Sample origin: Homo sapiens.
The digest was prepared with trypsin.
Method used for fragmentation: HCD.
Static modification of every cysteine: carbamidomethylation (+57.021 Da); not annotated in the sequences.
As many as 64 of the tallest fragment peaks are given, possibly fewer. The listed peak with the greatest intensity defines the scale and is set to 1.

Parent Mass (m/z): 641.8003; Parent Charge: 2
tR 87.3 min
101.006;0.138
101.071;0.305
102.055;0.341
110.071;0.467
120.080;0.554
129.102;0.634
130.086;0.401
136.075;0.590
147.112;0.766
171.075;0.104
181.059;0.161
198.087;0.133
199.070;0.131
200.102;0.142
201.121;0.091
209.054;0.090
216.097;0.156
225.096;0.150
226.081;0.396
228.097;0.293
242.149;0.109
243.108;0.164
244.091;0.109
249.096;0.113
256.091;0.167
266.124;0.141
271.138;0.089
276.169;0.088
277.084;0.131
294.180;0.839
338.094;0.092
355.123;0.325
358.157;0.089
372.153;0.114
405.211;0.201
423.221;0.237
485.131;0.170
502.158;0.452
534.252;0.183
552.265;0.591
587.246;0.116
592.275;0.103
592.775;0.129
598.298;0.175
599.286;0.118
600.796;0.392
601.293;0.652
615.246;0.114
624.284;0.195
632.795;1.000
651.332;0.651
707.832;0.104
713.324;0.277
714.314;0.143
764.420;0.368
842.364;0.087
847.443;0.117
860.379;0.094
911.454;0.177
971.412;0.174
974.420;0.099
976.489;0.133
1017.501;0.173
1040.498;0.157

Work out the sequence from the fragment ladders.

Precursor: m/z 641.8003; charge: 2+; neutral mass: 1281.586 Da.

Start at 19.018 (water plus a proton) and follow the y series from the C-terminus:
y1 147.112: +128.094 = K
y2 294.180: +147.068 = F
y3 423.221: +129.041 = E
y4 552.265: +129.044 = E
y5 651.332: +99.067 = V
y6 764.420: +113.088 = L/I
y7 911.454: +147.034 = M(+15.99)
y8 1040.498: +129.044 = E
Intact peptide (MH+) less the final y ion: 242.10 = tentatively N + Q, order unknown

The b series goes from the N-terminus, and its starting value is a proton (1.007):
b2 243.108: +242.101 = tentatively N + Q, order unknown
b3 372.153: +129.045 = E
b? 860.379: +488.226 = a gap that this step does not resolve
Difference between MH+ less water and the last b ion: 404.20 = a gap that this step does not resolve

These singly charged ions give only part of the sequence: [242.101 Da]EM[Oxidation]LVEEFK. Any L could be I.

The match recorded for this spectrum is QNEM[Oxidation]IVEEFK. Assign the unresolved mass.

242.101 Da is QN, whose residues add up to 242.102.
The whole peptide comes to 1281.591 Da, against 1281.586 measured.

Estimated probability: 0.99
Interpreted peaks: y1 147.112 | y2 294.180 | y3 423.221 | y4 552.265 | y5 651.332 | y6 764.420 | y7 911.454 | y8 1040.498 | b2 243.108 | b3 372.153 | b7 860.379 | y1-18 129.102 | y1-17 130.086 | y2-18 276.169 | y3-18 405.211 | y4-18 534.252 | b2-18 225.096 | b2-17 226.081 | b3-17 355.123 | b4-17 502.158 | b5-17 615.246 | b6-18 713.324 | b6-17 714.314 | b7-18 842.364 | b8-18 971.412 | a1 101.071 | precursor-18^2 632.795 | NE-28 internal 216.097 | NE internal 244.091 | EM[Oxidation] internal 277.084 | imm E 102.055 | imm F 120.080